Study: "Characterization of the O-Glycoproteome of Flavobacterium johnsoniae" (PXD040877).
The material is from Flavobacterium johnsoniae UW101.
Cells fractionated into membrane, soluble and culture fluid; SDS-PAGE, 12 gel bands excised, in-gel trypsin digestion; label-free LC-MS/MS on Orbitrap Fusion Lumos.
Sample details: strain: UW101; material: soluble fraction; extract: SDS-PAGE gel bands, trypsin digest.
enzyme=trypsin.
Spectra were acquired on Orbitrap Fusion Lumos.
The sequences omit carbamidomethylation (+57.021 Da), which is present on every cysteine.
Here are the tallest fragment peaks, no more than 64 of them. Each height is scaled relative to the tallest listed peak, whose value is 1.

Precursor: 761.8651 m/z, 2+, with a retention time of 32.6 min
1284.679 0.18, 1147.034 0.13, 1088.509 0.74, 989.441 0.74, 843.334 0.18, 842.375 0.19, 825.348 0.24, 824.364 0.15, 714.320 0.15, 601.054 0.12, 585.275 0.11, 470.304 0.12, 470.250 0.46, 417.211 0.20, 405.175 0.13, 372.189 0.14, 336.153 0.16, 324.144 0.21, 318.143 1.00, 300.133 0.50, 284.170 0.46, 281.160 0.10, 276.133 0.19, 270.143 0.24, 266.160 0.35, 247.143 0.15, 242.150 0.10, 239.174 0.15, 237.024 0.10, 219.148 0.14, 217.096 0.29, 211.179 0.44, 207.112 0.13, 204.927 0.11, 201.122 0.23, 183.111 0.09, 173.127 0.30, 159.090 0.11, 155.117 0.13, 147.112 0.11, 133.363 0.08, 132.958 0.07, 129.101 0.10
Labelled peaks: y1 +K = 147.112, y2 +H = 284.170, y3 +W = 470.250, y4 +D = 585.275, y5 +E = 714.320, y6 +Q = 842.375, y7 +F = 989.441, y8 +V = 1088.509, b3 +FST = 336.153, y1-H2O = 129.101, y2-H2O = 266.160, y6-H2O = 824.364, y6-NH3 = 825.348, b2-H2O = 217.096, b3-H2O = 318.143, b4-H2O = 417.211, a2 = 207.112, int(TV-CO) = 173.127, int(TV-H2O) = 183.111, int(TV) = 201.122, int(VF-CO) = 219.148, int(VF) = 247.143, int(FQ) = 276.133, int(WH) = 324.144, int(FQE) = 405.175, imm(W) = 159.090
Best candidate: FSTVVFQEDWHK
Assignment confidence: 0.99
Could also be: -
Modifications: none | Theoretical neutral mass: 1521.7252 Da | Protein: Single-stranded-DNA-specific exonuclease RecJ (Fjoh_0590, A5FMF3) | Protein positions: 345-356 | Protein's organism: Flavobacterium johnsoniae